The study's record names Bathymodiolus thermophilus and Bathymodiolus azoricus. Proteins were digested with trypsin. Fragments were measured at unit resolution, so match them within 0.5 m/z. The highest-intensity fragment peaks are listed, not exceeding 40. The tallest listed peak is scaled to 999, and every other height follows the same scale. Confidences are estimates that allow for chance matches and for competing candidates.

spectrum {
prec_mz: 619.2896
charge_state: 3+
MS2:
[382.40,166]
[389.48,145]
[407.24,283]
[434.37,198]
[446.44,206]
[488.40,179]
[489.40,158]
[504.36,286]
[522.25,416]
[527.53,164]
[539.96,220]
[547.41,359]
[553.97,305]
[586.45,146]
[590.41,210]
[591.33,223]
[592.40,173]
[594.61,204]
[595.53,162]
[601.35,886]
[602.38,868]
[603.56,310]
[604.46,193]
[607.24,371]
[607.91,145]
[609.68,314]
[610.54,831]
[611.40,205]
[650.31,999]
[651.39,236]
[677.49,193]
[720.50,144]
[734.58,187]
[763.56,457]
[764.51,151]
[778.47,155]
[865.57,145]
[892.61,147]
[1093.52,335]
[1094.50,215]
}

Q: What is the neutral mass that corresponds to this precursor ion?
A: Subtract 1.00728 from the m/z and multiply the result by 3: 1854.847 Da.

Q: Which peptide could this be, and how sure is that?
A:
#1 TSNNPYTWEIGM(ox)GELK, probability 99%

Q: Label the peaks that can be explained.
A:
382.40,y7++
389.48,y3
446.44,y4
539.96,y9++
547.41,b9++
590.41,y10++
650.31,y6
651.39,y6 isotope
677.49,b6
720.50,y12++
734.58,b13++
763.56,y7
764.51,y7 isotope
778.47,b7
892.61,y8
1093.52,b9
1094.50,b9 isotope